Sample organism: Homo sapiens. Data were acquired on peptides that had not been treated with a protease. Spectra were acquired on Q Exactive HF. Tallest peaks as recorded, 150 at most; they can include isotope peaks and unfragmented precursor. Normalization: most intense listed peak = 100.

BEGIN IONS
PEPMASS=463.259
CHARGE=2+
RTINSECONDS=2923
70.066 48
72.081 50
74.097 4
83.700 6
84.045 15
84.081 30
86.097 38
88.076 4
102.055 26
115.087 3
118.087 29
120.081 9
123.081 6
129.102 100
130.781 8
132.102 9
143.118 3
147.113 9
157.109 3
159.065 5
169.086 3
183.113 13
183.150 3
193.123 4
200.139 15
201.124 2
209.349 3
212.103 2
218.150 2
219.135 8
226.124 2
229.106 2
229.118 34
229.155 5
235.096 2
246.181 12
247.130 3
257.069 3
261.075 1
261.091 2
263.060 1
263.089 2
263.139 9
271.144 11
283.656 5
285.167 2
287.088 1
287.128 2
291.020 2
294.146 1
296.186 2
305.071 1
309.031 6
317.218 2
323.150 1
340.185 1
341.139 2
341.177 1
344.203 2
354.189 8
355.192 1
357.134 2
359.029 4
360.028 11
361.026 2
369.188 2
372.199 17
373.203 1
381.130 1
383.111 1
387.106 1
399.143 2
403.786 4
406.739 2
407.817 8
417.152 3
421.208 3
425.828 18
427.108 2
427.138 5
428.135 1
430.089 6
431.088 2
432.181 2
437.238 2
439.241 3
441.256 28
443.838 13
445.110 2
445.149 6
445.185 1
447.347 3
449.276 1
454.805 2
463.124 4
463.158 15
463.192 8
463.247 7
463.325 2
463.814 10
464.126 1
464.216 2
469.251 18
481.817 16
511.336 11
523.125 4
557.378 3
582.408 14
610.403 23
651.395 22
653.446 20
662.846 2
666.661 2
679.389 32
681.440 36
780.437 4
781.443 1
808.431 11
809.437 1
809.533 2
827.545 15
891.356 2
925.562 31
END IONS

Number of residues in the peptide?
8 amino acid residues.

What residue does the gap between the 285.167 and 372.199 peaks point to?
The distance between the peaks is 87.032, which fits the residue mass of serine (S), 87.032.

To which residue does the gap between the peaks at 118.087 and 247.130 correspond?
Here the gap is 129.043, a match for glutamate (E) with its residue mass of 129.043.

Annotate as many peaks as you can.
{"118.087": "y_1", "247.130": "y_2", "285.167": "b_2", "372.199": "b_3", "469.251": "b_4", "283.656": "b_5++", "679.389": "b_6", "808.431": "b_7", "229.118": "y_2-H2O", "354.189": "b_3-H2O", "226.124": "b_4-H2O++", "344.203": "a_3", "441.256": "a_4", "651.395": "a_6", "780.437": "a_7", "340.185": "PLE internal", "437.238": "PPLE internal", "70.066": "immonium P", "72.081": "immonium V", "84.045": "immonium E-H2O", "86.097": "immonium L/I", "102.055": "immonium E", "355.192": "b_3-H2O iso1", "373.203": "b_3 iso1", "781.443": "a_7 iso1", "809.437": "b_7 iso1"}

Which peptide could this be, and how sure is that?
RQSPPLEV
Probability: 99%

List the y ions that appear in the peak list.
y1 and y2.